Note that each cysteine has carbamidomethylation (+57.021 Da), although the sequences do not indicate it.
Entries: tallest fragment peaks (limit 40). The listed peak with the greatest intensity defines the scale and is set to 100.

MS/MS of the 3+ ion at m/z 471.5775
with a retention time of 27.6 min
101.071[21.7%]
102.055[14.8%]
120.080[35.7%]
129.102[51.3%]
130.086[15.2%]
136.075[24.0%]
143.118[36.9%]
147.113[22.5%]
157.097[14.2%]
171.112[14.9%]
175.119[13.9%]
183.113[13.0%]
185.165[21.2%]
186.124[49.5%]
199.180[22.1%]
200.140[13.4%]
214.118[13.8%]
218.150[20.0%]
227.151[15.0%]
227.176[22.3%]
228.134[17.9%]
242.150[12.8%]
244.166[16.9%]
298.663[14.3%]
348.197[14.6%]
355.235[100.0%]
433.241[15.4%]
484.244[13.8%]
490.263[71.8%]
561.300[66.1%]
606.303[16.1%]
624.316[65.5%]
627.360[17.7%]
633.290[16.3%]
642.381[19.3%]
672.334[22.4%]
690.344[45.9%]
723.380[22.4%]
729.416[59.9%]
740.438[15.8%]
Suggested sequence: GFKGSFVEAGSQAK [very high]
Modified residues: none | Chemical formula: C63H97N17O20 | Calculated monoisotopic mass: 1411.7096 Da | Precursor mass error: +0.8 ppm | Matched intensity: 47% | Cleavages seen: 7 of 13 | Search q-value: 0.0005 | Protein: Uncharacterized protein (KIW84_020287, A0A9D4Y4L1) | Protein positions: 65-78 | Organism: Pisum sativum | Observed mass: 1411.711 Da
Fragment assignments:
101.071[21.7%] = immonium Q
102.055[14.8%] = immonium E
120.080[35.7%] = immonium F
129.102[51.3%] = y1-H2O
130.086[15.2%] = y1-NH3
136.075[24.0%] = ?
143.118[36.9%] = ?
147.113[22.5%] = y1
157.097[14.2%] = ?
171.112[14.9%] = ?
175.119[13.9%] = ?
183.113[13.0%] = ?
185.165[21.2%] = ?
186.124[49.5%] = ?
199.180[22.1%] = ?
200.140[13.4%] = y2-H2O
214.118[13.8%] = ?
218.150[20.0%] = y2
227.151[15.0%] = ?
227.176[22.3%] = ?
228.134[17.9%] = ?
242.150[12.8%] = ?
244.166[16.9%] = ?
298.663[14.3%] = ?
348.197[14.6%] = ?
355.235[100.0%] = ?
433.241[15.4%] = y4
484.244[13.8%] = ?
490.263[71.8%] = y5
561.300[66.1%] = y6
606.303[16.1%] = b6-H2O
624.316[65.5%] = b6
627.360[17.7%] = ?
633.290[16.3%] = ?
642.381[19.3%] = ?
672.334[22.4%] = y7-H2O
690.344[45.9%] = y7
723.380[22.4%] = b7
729.416[59.9%] = ?
740.438[15.8%] = ?

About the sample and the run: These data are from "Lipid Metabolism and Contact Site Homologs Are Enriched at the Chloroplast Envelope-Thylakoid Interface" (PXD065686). The sample material stems from Lathyrus oleraceus. Conditions of this sample: material: chloroplast membrane fraction; extract: sucrose gradient membrane fraction, in-gel tryptic digest. Proteins were cut into peptides with trypsin. The mass spectrometer used for acquisition was Orbitrap Eclipse.